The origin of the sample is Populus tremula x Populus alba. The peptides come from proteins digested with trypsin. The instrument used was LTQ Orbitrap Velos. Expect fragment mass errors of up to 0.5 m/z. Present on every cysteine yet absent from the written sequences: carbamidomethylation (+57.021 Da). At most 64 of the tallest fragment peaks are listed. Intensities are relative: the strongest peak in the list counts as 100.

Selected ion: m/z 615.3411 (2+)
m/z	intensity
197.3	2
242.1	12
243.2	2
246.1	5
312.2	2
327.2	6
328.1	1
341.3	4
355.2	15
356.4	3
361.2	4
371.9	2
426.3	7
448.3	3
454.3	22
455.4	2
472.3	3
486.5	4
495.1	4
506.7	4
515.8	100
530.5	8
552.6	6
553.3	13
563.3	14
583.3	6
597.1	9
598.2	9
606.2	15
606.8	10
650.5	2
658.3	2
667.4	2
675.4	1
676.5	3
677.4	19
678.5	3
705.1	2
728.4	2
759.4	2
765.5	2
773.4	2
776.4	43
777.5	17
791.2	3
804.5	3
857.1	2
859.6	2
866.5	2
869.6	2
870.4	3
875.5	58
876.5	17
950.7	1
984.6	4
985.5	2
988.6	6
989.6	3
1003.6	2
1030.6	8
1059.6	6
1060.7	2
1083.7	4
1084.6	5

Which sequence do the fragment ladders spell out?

A precursor at m/z 615.3411 with charge 2+ means a neutral mass of 1228.668 Da.

Here is the y series, read from the C-terminus and starting from water plus a proton (19.018):
y2 246.1: +227.1 = possibly A + R, or K/Q + V, or L/I + N
y3 361.2: +115.1 = D
y4 448.3: +87.1 = S
y5 563.3: +115.0 = D
y6 677.4: +114.1 = N
y7 776.4: +99.0 = V
y8 875.5: +99.1 = V
y9 988.6: +113.1 = L/I
y10 1059.6: +71.0 = A
What is left from the last y ion to MH+: 170.1 = possibly A + V, or G + L/I

Reading from the N-terminal end, the b series starts at a proton (1.007):
b? 242.1: +241.1 = possibly K/Q + L/I
b? 355.2: +113.1 = L/I
b? 454.3: +99.1 = V
b? 553.3: +99.0 = V
b? 667.4: +114.1 = N
b? 869.6: +202.2 = possibly A + M, or D + S, or T + T
b? 984.6: +115.0 = D
b? 1083.7: +99.1 = V
Gap from the last b ion to MH+ - H2O: 128.0 = K/Q

Sequence with mass gaps: <gap 170.1>ALVVNDSDV(K/Q). Read L as L or I.

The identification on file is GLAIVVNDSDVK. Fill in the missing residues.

Gap 170.1 -> GL (170.106)
Calculated mass 1228.666 Da; observed 1228.668 Da.

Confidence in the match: high, 99%
Matched peaks:
242.1 b3
246.1 y2
327.2 a4
355.2 b4
356.4 b4 M+1
361.2 y3
426.3 a5
448.3 y4
454.3 b5
455.4 b5 M+1
530.5 y10++
553.3 b6
563.3 y5
606.2 parent-H2O++
650.5 b7-NH3
667.4 b7
677.4 y6
678.5 y6 M+1
759.4 y7-NH3
765.5 b8-NH3
776.4 y7
777.5 y7 M+1
869.6 b9
875.5 y8
876.5 y8 M+1
984.6 b10
985.5 b10 M+1
988.6 y9
989.6 y9 M+1
1059.6 y10
1060.7 y10 M+1
1083.7 b11